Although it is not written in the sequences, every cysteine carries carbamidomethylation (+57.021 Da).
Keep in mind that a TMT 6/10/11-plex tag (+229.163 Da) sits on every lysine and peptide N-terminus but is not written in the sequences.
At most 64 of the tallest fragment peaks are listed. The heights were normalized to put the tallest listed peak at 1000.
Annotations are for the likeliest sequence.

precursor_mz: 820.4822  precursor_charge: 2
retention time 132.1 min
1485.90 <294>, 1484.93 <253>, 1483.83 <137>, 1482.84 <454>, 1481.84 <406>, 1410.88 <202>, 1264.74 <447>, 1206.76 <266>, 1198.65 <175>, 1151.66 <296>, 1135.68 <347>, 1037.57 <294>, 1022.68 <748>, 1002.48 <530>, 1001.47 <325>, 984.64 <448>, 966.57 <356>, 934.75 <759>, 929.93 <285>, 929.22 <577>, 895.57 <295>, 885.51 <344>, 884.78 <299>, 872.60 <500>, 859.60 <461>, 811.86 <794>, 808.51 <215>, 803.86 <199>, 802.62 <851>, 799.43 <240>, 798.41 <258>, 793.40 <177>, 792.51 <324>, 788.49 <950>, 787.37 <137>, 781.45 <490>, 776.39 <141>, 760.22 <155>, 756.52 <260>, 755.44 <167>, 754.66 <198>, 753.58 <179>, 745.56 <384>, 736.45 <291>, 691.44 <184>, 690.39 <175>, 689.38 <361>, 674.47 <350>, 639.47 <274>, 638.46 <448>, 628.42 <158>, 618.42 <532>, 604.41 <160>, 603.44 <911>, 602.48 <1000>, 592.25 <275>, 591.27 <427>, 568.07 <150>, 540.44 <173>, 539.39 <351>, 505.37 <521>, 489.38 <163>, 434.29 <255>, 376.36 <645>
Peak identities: 376.36 y(1) +K, 489.38 y(2) +L, 674.47 y(4) +AN, 745.56 y(5) +A, 859.60 y(6) +N, 1022.68 y(7) +Y, 1135.68 y(8) +L, 1206.76 y(9) +A, 434.29 b(2) +GF, 505.37 b(3) +A, 618.42 b(4) +L, 781.45 b(5) +Y, 895.57 b(6) +N, 966.57 b(7) +A, 1037.57 b(8) +A, 1151.66 b(9) +N, 1264.74 b(10) +L, 811.86 parent-H2O 2+
Likeliest peptide: GFALYNAANLK
Chance of being right: 0.99
Mods: only the fixed ones | Elemental formula: C71[13C]8H124N16[15N]2O19 | Protein's organism: Homo sapiens | Residues the ladder does not order: G1-F2

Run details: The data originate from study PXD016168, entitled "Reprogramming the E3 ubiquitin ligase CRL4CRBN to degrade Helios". Sample origin: Homo sapiens. Recorded for this sample: run type: fraction series; strain: Jurkat; material: cells; health: T-cell acute lymphoblastic leukemia cell line; time: 4 hours; tmt channels: vehicle (DMSO) x3, ALV1 1 µM, ALV2 1 µM; fraction: 23. Cleavage enzyme: trypsin. Note that the data were acquired on Orbitrap Fusion Lumos with CID fragmentation. Expect fragment mass errors of up to 0.5 m/z.